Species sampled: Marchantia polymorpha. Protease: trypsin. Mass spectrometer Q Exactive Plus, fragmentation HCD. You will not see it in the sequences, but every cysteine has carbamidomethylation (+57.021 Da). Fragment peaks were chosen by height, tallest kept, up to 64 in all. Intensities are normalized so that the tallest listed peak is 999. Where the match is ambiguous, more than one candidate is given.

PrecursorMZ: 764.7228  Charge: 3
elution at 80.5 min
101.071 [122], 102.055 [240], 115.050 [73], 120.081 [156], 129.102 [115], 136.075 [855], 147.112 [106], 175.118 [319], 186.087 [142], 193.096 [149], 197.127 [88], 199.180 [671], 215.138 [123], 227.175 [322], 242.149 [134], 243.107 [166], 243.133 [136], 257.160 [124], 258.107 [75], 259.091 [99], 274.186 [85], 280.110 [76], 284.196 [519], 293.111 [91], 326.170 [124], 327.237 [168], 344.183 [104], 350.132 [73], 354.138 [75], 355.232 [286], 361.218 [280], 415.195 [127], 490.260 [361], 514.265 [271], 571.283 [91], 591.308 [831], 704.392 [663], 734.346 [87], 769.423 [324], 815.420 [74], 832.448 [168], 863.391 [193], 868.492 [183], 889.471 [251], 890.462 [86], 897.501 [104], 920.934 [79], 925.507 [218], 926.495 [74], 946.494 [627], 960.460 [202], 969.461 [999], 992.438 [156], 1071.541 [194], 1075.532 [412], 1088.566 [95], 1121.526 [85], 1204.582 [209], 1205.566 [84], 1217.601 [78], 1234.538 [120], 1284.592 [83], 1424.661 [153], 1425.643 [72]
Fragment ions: 101.071 immonium Q | 102.055 immonium E | 115.050 internal GG | 136.075 immonium Y | 175.118 y1 | 186.087 internal GQ | 197.127 internal LT-18 | 199.180 a2 | 215.138 internal LT | 227.175 b2 | 242.149 internal QL | 243.107 internal GGQ | 257.160 y2-17 | 259.091 internal EE | 274.186 y2 | 284.196 b3 | 293.111 internal YE | 327.237 a4 | 344.183 y6-17(2+) | 350.132 internal GYE | 355.232 b4 | 361.218 y3 | 415.195 internal PPGY | 490.260 y4 | 514.265 internal PPGYV | 571.283 internal PPGYVG | 591.308 y5 | 704.392 y6 | 769.423 b8 | 815.420 y7-17 | 832.448 y7 | 868.492 b9 | 889.471 y8 | 920.934 y17(2+) | 925.507 b10 | 946.494 y9 | 960.460 y18-18(2+) | 969.461 y18(2+) | 1075.532 y10 | 1088.566 b11 | 1204.582 y11 | 1424.661 y13
Plausible peptides:
#1 LIGAPPGYVGYEEGGQLTESVR (99%)
Mods: none; Calculated monoisotopic mass: 2291.1434 Da; Matched intensity: 82%; Bond coverage: 18 of 21; Measured neutral mass: 2291.147 Da; Order taken from the database: P6-Y8